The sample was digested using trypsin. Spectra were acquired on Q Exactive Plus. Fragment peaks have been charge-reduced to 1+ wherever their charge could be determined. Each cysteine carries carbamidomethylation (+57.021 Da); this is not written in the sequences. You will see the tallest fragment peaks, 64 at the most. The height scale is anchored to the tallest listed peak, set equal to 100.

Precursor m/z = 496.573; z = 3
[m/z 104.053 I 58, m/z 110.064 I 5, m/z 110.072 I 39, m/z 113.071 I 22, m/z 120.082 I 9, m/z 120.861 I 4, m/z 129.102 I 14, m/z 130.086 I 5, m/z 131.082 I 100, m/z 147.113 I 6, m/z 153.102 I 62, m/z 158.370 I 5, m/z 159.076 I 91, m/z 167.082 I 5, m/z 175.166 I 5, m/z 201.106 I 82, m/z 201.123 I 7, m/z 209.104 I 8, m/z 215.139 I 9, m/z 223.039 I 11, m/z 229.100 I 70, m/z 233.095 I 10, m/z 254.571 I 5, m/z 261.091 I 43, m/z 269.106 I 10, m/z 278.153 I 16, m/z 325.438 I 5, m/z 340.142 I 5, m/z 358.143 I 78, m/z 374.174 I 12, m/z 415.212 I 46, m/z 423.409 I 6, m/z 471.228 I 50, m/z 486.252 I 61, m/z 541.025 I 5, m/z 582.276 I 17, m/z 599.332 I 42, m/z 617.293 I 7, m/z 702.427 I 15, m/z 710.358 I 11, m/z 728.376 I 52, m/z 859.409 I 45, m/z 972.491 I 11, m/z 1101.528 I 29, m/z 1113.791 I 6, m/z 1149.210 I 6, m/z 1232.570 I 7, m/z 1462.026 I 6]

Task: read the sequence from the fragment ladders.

Precursor neutral mass is 1486.697 Da (m/z 496.573, charge state 3+).

y ladder from the C-terminus, baseline water + proton = 19.018:
y1 147.113: +128.095 = K
y2 278.153: +131.040 = M
y3 415.212: +137.059 = H
y4 486.252: +71.040 = A
y5 599.332: +113.080 = L/I
y6 728.376: +129.044 = E
y7 859.409: +131.033 = M
y8 972.491: +113.082 = L/I
y10 1232.570: +260.079 = possibly E + M (order not shown)
Delta (MH+ - last y): 255.13 = an unassigned stretch

That gives [255.13 Da][260.079 Da]LMELAHMK; these steps do not settle the rest. L = Leu or Ile.

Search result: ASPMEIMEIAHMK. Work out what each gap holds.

255.13 = ASP (calculated 255.122)
260.079 = ME (calculated 260.083)
Whole peptide: calculated 1486.698 Da, measured 1486.697.

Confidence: almost certain, 99%
Interpreted peaks: 147.11 y_1; 278.15 y_2; 415.21 y_3; 486.25 y_4; 599.33 y_5; 728.38 y_6; 859.41 y_7; 972.49 y_8; 1232.57 y_10; 159.08 b_2; 129.10 y_1-H2O; 130.09 y_1-NH3; 710.36 y_6-H2O; 131.08 a_2; 201.11 internal PM-CO; 209.10 internal AH; 229.10 internal PM; 233.10 internal ME-CO; 261.09 internal ME; 269.11 internal HM; 340.14 internal AHM; 358.14 internal PME; 374.17 internal MEI; 471.23 internal PMEI; 104.05 immonium M; 110.07 immonium H